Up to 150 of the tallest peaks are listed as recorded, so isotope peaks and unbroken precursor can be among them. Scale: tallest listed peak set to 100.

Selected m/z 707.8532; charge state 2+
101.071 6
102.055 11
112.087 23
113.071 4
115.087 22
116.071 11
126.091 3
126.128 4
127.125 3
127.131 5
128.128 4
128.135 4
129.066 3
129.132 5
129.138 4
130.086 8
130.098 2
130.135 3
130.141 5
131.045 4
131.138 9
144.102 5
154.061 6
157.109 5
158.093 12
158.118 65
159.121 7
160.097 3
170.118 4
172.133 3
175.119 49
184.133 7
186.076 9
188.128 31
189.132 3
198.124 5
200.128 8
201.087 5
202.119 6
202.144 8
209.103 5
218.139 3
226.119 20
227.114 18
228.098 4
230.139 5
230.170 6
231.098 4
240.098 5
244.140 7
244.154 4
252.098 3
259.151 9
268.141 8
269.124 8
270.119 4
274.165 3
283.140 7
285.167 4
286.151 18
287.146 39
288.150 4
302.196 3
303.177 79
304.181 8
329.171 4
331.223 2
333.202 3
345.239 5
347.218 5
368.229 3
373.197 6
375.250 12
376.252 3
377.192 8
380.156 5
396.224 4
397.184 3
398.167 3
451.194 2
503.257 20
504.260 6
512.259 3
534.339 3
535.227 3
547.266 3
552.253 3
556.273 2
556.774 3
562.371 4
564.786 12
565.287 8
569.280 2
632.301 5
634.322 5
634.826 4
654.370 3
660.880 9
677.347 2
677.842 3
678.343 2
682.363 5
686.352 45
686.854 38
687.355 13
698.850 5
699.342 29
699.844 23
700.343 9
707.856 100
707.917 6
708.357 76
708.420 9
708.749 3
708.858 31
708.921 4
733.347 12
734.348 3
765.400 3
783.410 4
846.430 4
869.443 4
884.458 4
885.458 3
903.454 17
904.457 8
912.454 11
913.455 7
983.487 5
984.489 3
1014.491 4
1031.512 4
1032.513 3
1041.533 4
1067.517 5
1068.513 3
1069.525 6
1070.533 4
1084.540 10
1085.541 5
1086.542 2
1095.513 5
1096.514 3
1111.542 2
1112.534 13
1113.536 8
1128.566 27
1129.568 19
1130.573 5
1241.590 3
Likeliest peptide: (+43.01)-SRPQGLTEAEQR (99%)
Mods: carbamylation on the N-terminus
Elemental formula: C56H95N21O22
Share of listed intensity explained: 60%
Protein: Nuclear factor NF-kappa-B p100 subunit (NFKB2, Q00653)
Protein positions: 161-172
Observed mass: 1413.692 Da
Stretches of unproven order: none
Assignments: y1 = 175.119; y2 = 303.177; y4 = 503.257; y5 = 632.301; y6 = 733.347; y7 = 846.430; y8 = 903.454; y9 = 1031.512; y10 = 1128.566; y10++ = 564.786; b1 = 131.045; b2 = 287.146; b4 = 512.259; b5 = 569.280; b6 = 682.363; b7 = 783.410; b8 = 912.454; b9 = 983.487; b10 = 1112.534; b10++ = 556.774; y1-H2O = 157.109; y1-NH3 = 158.093; y2-H2O = 285.167; y2-NH3 = 286.151; y9-NH3 = 1014.491; y10-NH3 = 1111.542; y10-NH3++ = 556.273; y11-NH3++ = 634.322; b2-NH3 = 270.119; b5-NH3 = 552.253; b7-H2O = 765.400; b10-NH3 = 1095.513; a2 = 259.151; a6 = 654.370; a8 = 884.458; a10 = 1084.540; p-H2O++ = 698.850; p-NH3++ = 699.342; p++ = 707.856; int(PQ-CO) = 198.124; int(EA) = 201.087; int(PQ) = 226.119; int(TE) = 231.098; int(PQG) = 283.140; int(PQGL) = 396.224; imm. Q = 101.071; imm. E = 102.055; imm. R-NH3 = 112.087; b2 isotope = 288.150; y2 isotope = 304.181; y4 isotope = 504.260; y10++ isotope = 565.287; y11-NH3++ isotope = 634.826; p-NH3++ isotope = 699.844; p-NH3++ 2nd isotope = 700.343; p++ isotope = 708.357; p++ 2nd isotope = 708.858; y6 isotope = 734.348; a8 isotope = 885.458; y8 isotope = 904.457; b8 isotope = 913.455; b9 isotope = 984.489; y9 isotope = 1032.513; a10 isotope = 1085.541; a10 2nd isotope = 1086.542; b10-NH3 isotope = 1096.514; b10 isotope = 1113.536; y10 isotope = 1129.568; y10 2nd isotope = 1130.573

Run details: Derived from Homo sapiens. Experimental condition: strain: U1810; material: lung cancer cell line cells; time: 32 h after transfection; method: TMT-10plex, HiRIEF, Q Exactive. Cleavage enzyme: trypsin. Ions fragmented via HCD.